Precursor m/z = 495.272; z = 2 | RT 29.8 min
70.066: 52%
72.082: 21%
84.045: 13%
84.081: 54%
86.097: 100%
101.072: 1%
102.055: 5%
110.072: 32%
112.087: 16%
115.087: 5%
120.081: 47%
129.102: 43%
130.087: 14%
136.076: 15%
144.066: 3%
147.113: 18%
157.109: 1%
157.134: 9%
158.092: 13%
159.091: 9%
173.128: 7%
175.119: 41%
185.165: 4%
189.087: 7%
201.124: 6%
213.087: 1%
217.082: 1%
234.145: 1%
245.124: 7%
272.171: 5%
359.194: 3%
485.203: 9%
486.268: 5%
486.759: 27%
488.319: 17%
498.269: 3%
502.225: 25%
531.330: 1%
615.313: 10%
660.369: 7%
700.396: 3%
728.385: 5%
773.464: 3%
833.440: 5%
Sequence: RTEDLLSR (99%)
Mods: none | Theoretical neutral mass: 988.5302 Da | Matched intensity: 45% | Bond coverage: 5 of 7 | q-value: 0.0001 | Neutral mass: 988.529 Da | Order taken from the database: T2-D4
Explained peaks: y1 = 175.12, y4 = 488.32, y7 = 833.44, b4 = 502.23, b5 = 615.31, b6 = 728.39, y1-H2O = 157.11, y1-NH3 = 158.09, y2-NH3 = 245.12, b4-NH3 = 485.20, a6 = 700.40, parent-H2O 2+ = 486.27, parent-NH3 2+ = 486.76, immonium E-H2O = 84.05, immonium L/I = 86.10, immonium E = 102.06, immonium R-NH3 = 112.09

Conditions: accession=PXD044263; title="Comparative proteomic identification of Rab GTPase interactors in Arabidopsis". The sample originates from Arabidopsis thaliana. Recorded for this sample: strain: Col-0; material: roots; treatment: naphthyl acetic acid; dose: 5 µM; time: 3 days after treatment (17 days growth); medium: 0.3x Murashige and Skoog, 1% sucrose, liquid; extract: anti-GFP co-immunoprecipitation of crosslinked microsomes. Proteolysis was carried out with trypsin. The measurements were made on Q Exactive.